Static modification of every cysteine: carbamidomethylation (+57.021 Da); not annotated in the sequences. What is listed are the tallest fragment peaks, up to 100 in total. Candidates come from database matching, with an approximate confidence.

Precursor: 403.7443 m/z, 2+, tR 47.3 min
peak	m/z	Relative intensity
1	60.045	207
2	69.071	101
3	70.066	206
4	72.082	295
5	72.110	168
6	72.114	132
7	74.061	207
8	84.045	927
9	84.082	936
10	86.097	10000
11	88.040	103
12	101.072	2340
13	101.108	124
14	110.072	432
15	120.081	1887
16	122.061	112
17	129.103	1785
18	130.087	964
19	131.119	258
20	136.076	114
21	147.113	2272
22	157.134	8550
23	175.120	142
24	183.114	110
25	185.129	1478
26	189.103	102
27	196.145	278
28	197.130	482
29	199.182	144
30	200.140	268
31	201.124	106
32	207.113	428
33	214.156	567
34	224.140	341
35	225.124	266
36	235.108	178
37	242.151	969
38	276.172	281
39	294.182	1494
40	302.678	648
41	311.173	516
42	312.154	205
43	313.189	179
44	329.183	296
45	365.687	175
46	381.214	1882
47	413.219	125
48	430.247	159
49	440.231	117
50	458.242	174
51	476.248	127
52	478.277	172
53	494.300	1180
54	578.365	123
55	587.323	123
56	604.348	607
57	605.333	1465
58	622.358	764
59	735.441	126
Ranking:
- ALQLSFK: very strong, 99%
Modified residues: none; Molecular formula: C38H63N9O10; Theoretical neutral mass: 805.4698 Da; Error: +5.3 ppm; Bonds covered: 6 of 6; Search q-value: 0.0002; Source protein: RidA family protein (KsCSTR_11150, Q1PYJ8); Location: 17-23; Neutral mass: 805.474 Da; Order not shown by the fragments: none
Interpreted peaks:
S immonium 60.045
Q-NH3 immonium 84.045
K-NH3 immonium 84.082
L/I immonium 86.097
Q immonium 101.072
K immonium 101.108
F immonium 120.081
y(1)-H2O 129.103
y(1)-NH3 130.087
y(1) 147.113
a(2) 157.134
internal-LS-H2O 183.114
b(2) 185.129
internal-LS 201.124
internal-SF-CO 207.113
internal-LQ-CO 214.156
internal-SF 235.108
internal-LQ 242.151
y(2)-H2O 276.172
y(2) 294.182
y(5)-H2O^2 302.678
internal-QLS-H2O 311.173
b(3) 313.189
internal-QLS 329.183
y(3) 381.214
y(4) 494.300
y(5)-H2O 604.348
y(5)-NH3 605.333
y(5) 622.358
y(6) 735.441

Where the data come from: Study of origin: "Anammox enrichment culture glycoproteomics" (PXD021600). The study covers Candidatus Kuenenia stuttgartensis and Candidatus Brocadia sapporoensis. Sample details: material: enrichment culture biomass. Protease: trypsin. MS/MS on Q Exactive, fragmentation by HCD.